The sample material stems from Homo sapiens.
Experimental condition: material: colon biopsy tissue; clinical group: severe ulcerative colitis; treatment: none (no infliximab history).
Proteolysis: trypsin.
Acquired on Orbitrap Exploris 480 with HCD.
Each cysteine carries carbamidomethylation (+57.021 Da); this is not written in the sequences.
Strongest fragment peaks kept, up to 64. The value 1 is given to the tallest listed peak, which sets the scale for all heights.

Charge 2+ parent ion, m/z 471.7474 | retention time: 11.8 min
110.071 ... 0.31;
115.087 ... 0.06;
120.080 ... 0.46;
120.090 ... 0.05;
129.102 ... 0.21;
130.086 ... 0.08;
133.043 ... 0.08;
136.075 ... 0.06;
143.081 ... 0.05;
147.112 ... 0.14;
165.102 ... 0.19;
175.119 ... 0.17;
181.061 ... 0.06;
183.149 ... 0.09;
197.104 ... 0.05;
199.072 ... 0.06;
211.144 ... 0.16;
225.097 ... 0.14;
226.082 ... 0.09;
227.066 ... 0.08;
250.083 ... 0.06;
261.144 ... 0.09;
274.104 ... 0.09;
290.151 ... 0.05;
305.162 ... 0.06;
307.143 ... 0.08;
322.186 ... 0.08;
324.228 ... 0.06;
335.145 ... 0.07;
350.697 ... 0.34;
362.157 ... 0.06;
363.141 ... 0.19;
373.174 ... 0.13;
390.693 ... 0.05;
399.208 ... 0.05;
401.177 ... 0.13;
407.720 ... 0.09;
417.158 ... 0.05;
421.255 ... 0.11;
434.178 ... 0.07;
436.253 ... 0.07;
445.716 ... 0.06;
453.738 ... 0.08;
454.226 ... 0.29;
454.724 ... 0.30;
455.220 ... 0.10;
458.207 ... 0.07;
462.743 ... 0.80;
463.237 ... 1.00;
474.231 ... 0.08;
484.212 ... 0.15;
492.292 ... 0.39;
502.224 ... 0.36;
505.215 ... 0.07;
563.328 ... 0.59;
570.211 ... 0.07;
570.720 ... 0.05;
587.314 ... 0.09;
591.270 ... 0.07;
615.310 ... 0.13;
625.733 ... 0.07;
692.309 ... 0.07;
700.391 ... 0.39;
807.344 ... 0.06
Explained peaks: [(110.07, "imm. H"), (115.09, "AA-CO internal"), (120.08, "imm. F"), (143.08, "AA internal"), (175.12, "y1"), (225.10, "b2-H2O"), (226.08, "b2-NH3"), (305.16, "y2-NH3"), (322.19, "y2"), (350.70, "y6^2"), (362.16, "b3-H2O"), (363.14, "b3-NH3"), (399.21, "y7-NH3^2"), (407.72, "y7^2"), (421.26, "y3"), (434.18, "b4-NH3"), (462.74, "precursor-H2O^2"), (463.24, "precursor-NH3^2"), (492.29, "y4"), (505.22, "b5-NH3"), (563.33, "y5"), (700.39, "y6")]
Sequence: QNHAAVFR (prob. 0.99)
Mods: none | Molecular formula: C41H63N15O11 | Calculated monoisotopic mass: 941.4831 Da | Explained intensity: 56% | Bond coverage: 7 of 7 | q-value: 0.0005 | From protein: Succinate dehydrogenase [ubiquinone] flavoprotein subunit, mitochondrial (SDHA, P31040) | Protein positions: 520-527 | Species: Homo sapiens | Precursor neutral mass: 941.480 Da | Specificity: one end was not made by the enzyme